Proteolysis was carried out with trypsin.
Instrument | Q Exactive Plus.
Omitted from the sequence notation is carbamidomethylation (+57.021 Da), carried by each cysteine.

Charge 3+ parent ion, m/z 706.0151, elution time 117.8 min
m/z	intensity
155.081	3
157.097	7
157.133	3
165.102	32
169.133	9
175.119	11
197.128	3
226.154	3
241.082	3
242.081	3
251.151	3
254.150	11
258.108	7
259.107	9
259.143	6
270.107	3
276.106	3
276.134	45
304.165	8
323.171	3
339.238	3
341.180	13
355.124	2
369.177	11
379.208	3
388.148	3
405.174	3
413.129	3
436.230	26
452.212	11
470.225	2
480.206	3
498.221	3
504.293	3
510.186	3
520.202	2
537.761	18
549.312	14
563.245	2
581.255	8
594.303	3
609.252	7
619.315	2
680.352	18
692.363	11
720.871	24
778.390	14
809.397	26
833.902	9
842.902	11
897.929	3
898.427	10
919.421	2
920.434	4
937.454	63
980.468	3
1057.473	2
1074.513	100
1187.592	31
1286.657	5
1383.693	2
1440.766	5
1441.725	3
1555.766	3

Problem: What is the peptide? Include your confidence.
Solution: GVFQEDGPVIHQEMIGGFR - 99%

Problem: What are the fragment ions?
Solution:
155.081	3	int GP
157.097	7	b2
157.133	3	unassigned
165.102	32	unassigned
169.133	9	int PV-CO
175.119	11	y1
197.128	3	int PV
226.154	3	unassigned
241.082	3	unassigned
242.081	3	unassigned
251.151	3	int IH
254.150	11	int GPV
258.108	7	int QE
259.107	9	unassigned
259.143	6	unassigned
270.107	3	int DGP
276.106	3	unassigned
276.134	45	int FQ
304.165	8	b3
323.171	3	unassigned
339.238	3	unassigned
341.180	13	unassigned
355.124	2	unassigned
369.177	11	int DGPV
379.208	3	y3
388.148	3	unassigned
405.174	3	int FQE
413.129	3	unassigned
436.230	26	y4
452.212	11	unassigned
470.225	2	unassigned
480.206	3	unassigned
498.221	3	unassigned
504.293	3	unassigned
510.186	3	unassigned
520.202	2	int FQED
537.761	18	y9²⁺
549.312	14	y5
563.245	2	unassigned
581.255	8	unassigned
594.303	3	y10²⁺
609.252	7	unassigned
619.315	2	unassigned
680.352	18	y6
692.363	11	y12²⁺
720.871	24	y13²⁺
778.390	14	y14²⁺
809.397	26	y7
833.902	9	y15-H2O²⁺
842.902	11	y15²⁺
897.929	3	b17²⁺
898.427	10	y16-NH3²⁺
919.421	2	unassigned
920.434	4	y8-NH3
937.454	63	y8
980.468	3	y17²⁺
1057.473	2	y9-NH3
1074.513	100	y9
1187.592	31	y10
1286.657	5	y11
1383.693	2	unassigned
1440.766	5	unassigned
1441.725	3	unassigned
1555.766	3	y14

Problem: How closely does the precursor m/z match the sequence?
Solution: The m/z calculates to 706.0142, so the error is +1.3 ppm.

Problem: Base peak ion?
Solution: At m/z 1074.513: y9, corresponding to the last 9 residues (HQEMIGGFR), charge 1+.

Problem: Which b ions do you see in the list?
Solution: b2, b3 and b17.

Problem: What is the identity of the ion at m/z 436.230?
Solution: Ion y4 is the peak at m/z 436.230: the last 4 residues (GGFR), charge 1+.